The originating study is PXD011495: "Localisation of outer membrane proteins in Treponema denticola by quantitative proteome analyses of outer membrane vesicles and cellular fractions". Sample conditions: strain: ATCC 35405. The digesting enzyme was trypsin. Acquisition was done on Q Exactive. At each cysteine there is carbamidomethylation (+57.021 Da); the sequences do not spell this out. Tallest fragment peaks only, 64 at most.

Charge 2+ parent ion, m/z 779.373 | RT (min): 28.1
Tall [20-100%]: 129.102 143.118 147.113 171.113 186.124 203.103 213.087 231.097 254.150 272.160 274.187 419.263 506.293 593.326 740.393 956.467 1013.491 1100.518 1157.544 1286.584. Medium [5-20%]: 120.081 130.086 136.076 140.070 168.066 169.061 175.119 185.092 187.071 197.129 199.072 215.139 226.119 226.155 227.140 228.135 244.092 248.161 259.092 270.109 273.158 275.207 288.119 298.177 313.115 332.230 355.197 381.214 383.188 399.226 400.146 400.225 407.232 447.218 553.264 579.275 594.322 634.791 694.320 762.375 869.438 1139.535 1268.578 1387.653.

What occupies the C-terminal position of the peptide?
K (lysine).

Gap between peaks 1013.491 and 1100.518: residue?
The residue matching the gap of 87.027 is serine (S), residue mass 87.032.

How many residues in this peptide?
It contains 16 residues.

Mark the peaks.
{"147.113": "y1+", "275.207": "y2+", "332.230": "y3+", "419.263": "y4+", "506.293": "y5+", "593.326": "y6+", "740.393": "y7+", "869.438": "y8+", "956.467": "y9+", "1013.491": "y10+", "1100.518": "y11+", "1157.544": "y12+", "579.275": "y12++", "1286.584": "y13+", "694.320": "y14++", "171.113": "b2+", "272.160": "b3+", "129.102": "y1-H2O+", "130.086": "y1-NH3+", "1139.535": "y12-H2O+", "1268.578": "y13-H2O+", "634.791": "y13-H2O++", "254.150": "b3-H2O+", "383.188": "b4-H2O+", "143.118": "a2+", "169.061": "EG-H2O internal", "186.124": "GK internal", "187.071": "EG internal", "197.129": "LT-H2O internal", "203.103": "TE-CO internal", "213.087": "TE-H2O internal", "215.139": "LT internal", "231.097": "TE internal", "270.109": "TEG-H2O internal", "273.158": "SGK internal", "288.119": "TEG internal", "120.081": "imm(F)"}

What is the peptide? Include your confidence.
1) GLTEGSGSEFSSSGKK, probability 99%